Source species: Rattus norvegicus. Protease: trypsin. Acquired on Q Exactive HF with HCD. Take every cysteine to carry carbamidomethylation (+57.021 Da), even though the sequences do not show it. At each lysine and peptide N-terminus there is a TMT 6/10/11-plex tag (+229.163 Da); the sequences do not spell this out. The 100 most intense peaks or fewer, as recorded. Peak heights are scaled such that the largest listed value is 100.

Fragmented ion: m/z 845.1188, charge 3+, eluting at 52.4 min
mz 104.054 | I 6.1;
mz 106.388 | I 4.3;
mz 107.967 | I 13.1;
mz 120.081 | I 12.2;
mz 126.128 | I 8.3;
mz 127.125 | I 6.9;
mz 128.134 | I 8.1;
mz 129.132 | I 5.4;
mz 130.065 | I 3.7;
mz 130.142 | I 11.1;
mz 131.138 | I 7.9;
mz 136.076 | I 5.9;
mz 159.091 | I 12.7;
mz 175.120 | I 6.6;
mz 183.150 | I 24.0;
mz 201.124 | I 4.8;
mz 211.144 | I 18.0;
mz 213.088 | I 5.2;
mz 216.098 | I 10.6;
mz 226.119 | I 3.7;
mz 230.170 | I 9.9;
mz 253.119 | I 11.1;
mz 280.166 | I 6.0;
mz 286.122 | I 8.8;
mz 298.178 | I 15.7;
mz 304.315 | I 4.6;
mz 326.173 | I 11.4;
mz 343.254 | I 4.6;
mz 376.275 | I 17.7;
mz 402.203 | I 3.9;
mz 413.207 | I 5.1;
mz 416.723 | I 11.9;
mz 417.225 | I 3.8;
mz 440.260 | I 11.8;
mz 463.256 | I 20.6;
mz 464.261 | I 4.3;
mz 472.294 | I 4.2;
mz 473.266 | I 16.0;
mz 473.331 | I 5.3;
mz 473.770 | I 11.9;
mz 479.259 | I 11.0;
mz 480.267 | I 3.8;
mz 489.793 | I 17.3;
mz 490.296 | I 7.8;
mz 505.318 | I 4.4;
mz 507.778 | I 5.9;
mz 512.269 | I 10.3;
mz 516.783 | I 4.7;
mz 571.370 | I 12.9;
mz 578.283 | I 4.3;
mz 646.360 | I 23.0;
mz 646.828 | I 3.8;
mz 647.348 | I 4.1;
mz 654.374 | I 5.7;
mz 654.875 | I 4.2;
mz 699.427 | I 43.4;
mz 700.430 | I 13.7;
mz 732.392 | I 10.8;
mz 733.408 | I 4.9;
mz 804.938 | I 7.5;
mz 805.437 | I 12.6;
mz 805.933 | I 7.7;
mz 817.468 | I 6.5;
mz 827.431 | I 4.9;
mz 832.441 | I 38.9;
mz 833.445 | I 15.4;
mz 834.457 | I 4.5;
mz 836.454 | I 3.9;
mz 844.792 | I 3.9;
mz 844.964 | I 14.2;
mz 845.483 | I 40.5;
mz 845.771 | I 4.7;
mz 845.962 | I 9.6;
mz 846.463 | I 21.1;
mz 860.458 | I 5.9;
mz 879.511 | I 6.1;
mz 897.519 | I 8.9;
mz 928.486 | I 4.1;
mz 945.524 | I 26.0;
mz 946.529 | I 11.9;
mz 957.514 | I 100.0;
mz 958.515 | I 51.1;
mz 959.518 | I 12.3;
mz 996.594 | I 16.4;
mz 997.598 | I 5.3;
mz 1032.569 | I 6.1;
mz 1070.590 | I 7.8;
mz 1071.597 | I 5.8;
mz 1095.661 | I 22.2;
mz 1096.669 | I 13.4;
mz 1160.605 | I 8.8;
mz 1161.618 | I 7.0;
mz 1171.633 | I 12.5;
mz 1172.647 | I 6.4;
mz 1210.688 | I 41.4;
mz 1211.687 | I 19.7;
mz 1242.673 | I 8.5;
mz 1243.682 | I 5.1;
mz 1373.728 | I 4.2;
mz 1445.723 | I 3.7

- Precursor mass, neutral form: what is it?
  Result 2532.335 Da; calc: (m/z − 1.00728) × 3.

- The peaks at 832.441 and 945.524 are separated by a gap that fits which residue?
  Subtraction gives 113.083, which matches the residue mass of leucine or isoleucine (L/I) (113.084).

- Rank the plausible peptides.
  TVSEWISQMATLPQASNLATR (confidence 99%)

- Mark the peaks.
  imm M (104.054); reporter ion (126.128); reporter ion (127.125); reporter ion (128.134); reporter ion (129.132); reporter ion (130.142); reporter ion (131.138); imm W (159.091); y1 (175.120); cleaved tag (230.170); y9^2+ (479.259); b4 (646.360); y7 (732.392); b5 (832.441); b5 M+1 (833.445); y8 (860.458); b6 (945.524); b6 M+1 (946.529); y9 (957.514); y9 M+1 (958.515); y9 M+2 (959.518); b7 (1032.569); y10 (1070.590); y10 M+1 (1071.597); b8 (1160.605); b8 M+1 (1161.618); y11 (1171.633); y12 (1242.673); y12 M+1 (1243.682); y13 (1373.728); b11-18 (1445.723)

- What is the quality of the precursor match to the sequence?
  Using the theoretical m/z of 845.1142, one obtains an error of +5.4 ppm.

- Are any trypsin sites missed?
  The peptide contains none.

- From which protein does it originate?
  E3 ubiquitin-protein ligase HUWE1 (Huwe1, P51593), residues 1585 to 1605 (shared; other genes: 1).